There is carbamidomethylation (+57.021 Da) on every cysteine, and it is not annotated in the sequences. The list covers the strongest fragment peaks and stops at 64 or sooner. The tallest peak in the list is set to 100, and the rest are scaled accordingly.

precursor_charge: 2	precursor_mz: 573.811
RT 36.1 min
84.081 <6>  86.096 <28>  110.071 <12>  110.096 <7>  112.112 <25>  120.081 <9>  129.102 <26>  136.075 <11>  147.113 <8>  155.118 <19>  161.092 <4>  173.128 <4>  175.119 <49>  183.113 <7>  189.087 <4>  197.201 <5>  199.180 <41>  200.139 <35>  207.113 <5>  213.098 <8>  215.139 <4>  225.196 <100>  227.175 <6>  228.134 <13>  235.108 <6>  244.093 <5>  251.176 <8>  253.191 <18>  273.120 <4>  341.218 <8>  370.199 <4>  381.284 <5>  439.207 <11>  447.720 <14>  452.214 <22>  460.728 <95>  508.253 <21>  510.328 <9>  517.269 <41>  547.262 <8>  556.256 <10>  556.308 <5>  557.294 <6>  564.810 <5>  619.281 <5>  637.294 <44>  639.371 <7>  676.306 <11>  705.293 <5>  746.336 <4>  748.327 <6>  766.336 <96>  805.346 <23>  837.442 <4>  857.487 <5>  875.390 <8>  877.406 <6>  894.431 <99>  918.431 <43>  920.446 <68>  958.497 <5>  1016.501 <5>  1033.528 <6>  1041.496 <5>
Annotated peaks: nothing assigned
Ranked matches: unassigned
Neutral mass: 1145.607 Da

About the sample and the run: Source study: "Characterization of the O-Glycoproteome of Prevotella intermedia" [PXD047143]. Species: Prevotella intermedia ATCC 25611 = DSM 20706. Sample conditions: strain: ATCC 25611. The protease used was trypsin. Mass spectrometer: Orbitrap Fusion Lumos.